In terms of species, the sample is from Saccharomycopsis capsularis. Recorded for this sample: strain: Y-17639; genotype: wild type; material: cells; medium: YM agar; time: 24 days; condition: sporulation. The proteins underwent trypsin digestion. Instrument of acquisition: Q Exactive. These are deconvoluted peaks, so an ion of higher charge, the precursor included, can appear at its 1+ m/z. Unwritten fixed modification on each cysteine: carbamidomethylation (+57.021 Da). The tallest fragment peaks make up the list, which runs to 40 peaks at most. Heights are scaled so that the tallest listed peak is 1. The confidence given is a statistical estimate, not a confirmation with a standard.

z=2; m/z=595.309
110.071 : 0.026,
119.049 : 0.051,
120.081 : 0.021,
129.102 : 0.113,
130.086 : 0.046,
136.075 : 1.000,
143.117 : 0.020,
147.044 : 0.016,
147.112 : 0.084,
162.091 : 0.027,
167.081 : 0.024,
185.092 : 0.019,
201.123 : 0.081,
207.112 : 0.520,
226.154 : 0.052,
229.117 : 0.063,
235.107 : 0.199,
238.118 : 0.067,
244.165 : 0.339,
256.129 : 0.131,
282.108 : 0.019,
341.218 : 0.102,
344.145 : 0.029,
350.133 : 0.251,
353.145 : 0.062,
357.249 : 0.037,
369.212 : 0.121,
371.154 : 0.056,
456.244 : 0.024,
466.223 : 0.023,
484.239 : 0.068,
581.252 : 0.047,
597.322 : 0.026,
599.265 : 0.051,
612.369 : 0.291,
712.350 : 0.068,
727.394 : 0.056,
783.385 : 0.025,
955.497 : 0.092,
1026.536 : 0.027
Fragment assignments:
147.112: y1
244.165: y2
357.249: y3
612.369: y6
727.394: y7
955.497: y9
1026.536: y10
235.107: b2
350.133: b3
129.102: y1-H2O
130.086: y1-NH3
226.154: y2-H2O
207.112: a2
167.081: internal-PS-H2O
185.092: internal-PS
201.123: internal-DL-CO
229.117: internal-DL
238.118: internal-PSA-H2O
256.129: internal-PSA
344.145: internal-DLD
369.212: internal-PSAL
371.154: internal-DPSA
136.075: imm. Y
Candidates:
1. YADLDPSALPK (confidence 0.99)
Molecular formula: C54H84N12O18
Theoretical neutral mass: 1188.6027 Da
Explained intensity: 85%
Protein: phosphoglycerate mutase (2,3-diphosphoglycerate-dependent) (DASC09_027150, A0AAV5QM16)
Neutral mass: 1188.603 Da